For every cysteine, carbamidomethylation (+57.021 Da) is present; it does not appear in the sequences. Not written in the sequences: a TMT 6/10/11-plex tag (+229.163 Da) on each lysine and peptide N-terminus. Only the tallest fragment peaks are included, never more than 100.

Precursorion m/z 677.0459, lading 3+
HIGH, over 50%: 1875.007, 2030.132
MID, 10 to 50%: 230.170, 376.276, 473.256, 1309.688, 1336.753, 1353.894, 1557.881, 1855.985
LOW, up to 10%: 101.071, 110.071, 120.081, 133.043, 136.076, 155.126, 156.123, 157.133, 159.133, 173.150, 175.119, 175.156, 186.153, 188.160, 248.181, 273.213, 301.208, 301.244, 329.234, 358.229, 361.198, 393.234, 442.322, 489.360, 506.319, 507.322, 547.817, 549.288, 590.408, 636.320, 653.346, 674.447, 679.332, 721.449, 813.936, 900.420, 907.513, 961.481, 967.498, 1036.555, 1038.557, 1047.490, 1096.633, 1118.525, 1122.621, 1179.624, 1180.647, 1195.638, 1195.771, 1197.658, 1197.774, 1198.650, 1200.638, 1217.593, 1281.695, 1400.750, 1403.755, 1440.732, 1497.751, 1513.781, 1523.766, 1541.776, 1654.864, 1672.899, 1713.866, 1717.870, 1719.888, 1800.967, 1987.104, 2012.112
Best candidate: QDYKEGEMTLK, 90%
PTMs: only the fixed ones
Elemental formula: C81[13C]12H152N17[15N]3O27S
Theoretical neutral mass: 2028.1170 Da
Share of listed intensity explained: 22%
Backbone bonds with an ion: 9 of 10
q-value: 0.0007
Species: Homo sapiens
Peak assignments: {"Q immonium": 101.071, "Y immonium": 136.076, "tag ion": 230.170, "b1": 358.229, "y1": 376.276, "b2": 473.256, "y2": 489.360, "y3": 590.408, "b3": 636.320, "y4": 721.449, "y6": 907.513, "y7": 1036.555, "b5": 1122.621, "y10-NH3": 1654.864}

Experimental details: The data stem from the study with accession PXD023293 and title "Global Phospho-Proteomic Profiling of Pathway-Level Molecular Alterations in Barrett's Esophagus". Species of origin: Homo sapiens. Recorded for this sample: material: esophageal biopsy; multiplexed: Barrett's esophagus, paired adjacent normal and non-Barrett's control biopsies. Cleaved with trypsin. Note that the instrument was Q Exactive HF-X. Where isotope peaks gave a fragment's charge, it was converted to its singly charged m/z.